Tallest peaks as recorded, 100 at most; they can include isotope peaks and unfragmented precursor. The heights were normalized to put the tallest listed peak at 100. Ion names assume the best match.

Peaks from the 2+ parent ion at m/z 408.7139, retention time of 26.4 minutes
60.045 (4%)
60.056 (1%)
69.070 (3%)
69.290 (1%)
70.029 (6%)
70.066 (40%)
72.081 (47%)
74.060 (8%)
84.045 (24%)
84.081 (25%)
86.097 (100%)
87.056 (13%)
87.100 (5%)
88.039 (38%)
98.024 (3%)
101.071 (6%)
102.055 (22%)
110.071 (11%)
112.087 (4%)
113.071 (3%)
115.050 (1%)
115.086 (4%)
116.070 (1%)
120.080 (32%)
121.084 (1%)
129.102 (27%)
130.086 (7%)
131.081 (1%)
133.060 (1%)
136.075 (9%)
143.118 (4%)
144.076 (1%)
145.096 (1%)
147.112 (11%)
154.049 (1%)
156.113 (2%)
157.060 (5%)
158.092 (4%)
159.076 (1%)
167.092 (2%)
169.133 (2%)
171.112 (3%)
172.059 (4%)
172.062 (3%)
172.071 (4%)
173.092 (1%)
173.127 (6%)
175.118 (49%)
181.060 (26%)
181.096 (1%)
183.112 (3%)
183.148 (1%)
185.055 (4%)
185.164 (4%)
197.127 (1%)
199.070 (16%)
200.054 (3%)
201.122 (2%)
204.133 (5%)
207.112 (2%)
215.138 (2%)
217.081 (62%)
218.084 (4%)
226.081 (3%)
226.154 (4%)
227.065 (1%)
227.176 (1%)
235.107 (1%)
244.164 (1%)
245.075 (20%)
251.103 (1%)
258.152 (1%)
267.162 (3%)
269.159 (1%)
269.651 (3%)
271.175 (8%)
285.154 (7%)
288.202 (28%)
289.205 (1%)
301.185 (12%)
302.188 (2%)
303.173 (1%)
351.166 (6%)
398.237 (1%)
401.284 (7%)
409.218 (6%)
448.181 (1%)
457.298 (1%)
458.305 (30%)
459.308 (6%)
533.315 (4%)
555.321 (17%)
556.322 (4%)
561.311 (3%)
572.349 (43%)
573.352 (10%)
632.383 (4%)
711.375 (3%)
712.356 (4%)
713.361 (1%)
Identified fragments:
* 175.12 = y1
* 288.20 = y2
* 401.28 = y3
* 458.31 = y4
* 572.35 = y5
* 245.08 = b2
* 158.09 = y1-NH3
* 271.18 = y2-NH3
* 555.32 = y5-NH3
* 227.07 = b2-H2O
* 88.04 = a1
* 217.08 = a2
* 143.12 = internal GL-CO
* 144.08 = internal NG-CO
* 171.11 = internal GL
* 172.07 = internal NG
* 227.18 = internal LL
* 285.15 = internal NGL
* 398.24 = internal NGLL
* 84.05 = immonium E-H2O
* 86.10 = immonium L/I
* 87.06 = immonium N
* 102.06 = immonium E
* 112.09 = immonium R-NH3
* 87.10 = immonium L/I isotope
* 218.08 = a2 isotope
* 289.21 = y2 isotope
* 459.31 = y4 isotope
* 556.32 = y5-NH3 isotope
* 573.35 = y5 isotope
Match: DENGLLR
P(correct): 90%
Other candidates: DENGIIR [10%]
The sequence fits with Ile and with Leu.
PTMs: none | Explained intensity: 55% | Backbone bonds with an ion: 5 of 6 | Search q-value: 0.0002 | Stretches of unproven order: D1-E2

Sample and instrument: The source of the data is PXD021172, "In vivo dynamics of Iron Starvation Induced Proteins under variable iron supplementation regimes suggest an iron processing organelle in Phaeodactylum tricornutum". The specimen is from Phaeodactylum tricornutum. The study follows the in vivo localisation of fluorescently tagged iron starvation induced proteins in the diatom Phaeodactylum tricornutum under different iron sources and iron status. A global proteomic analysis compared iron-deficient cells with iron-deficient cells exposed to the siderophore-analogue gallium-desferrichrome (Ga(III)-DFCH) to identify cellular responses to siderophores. Sample conditions: material: cells. Enzymatic digestion was performed using trypsin. Tandem mass spectra were obtained on Q Exactive Plus.